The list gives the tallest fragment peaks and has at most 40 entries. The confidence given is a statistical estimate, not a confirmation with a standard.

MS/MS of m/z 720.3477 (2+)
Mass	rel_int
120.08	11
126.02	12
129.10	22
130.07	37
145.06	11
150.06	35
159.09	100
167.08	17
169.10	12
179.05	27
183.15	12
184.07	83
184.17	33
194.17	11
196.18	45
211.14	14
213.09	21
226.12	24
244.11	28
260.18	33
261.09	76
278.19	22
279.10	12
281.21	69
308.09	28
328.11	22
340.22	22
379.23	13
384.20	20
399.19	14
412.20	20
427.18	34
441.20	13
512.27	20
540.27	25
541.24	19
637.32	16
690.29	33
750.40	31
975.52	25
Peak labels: y1 = 150.06, immonium W = 159.09, a2 = 183.15, b2 = 211.14, internal PAG = 226.12, y2-H2O = 261.09, y2 = 279.10, internal PDD = 328.11, internal PLPA = 379.23, internal PAGW = 412.20, internal PDDV = 427.18, b4 = 441.20, a5 = 512.27, b5 = 540.27, internal PAGWE = 541.24, b6 = 637.32, y6 = 690.29, b7 = 750.40, b10 = 975.52
Call: IPDDVPLPAGWEM, probability 0.99
Formula: C66H98N14O20S
Calculated mass: 1438.6803 Da
Protein: Transcriptional coactivator YAP1 (Yap1, P46938)
Location: 152-164
Measured neutral mass: 1438.681 Da

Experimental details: Origin (species): Mus musculus. Recorded for this sample: material: liver; strain: C57BL/KS; genotype: Lepr db/+; health: lean control; time: age 15 weeks. Note that the peptides were measured with no protease digestion. Spectra were acquired by HCD fragmentation.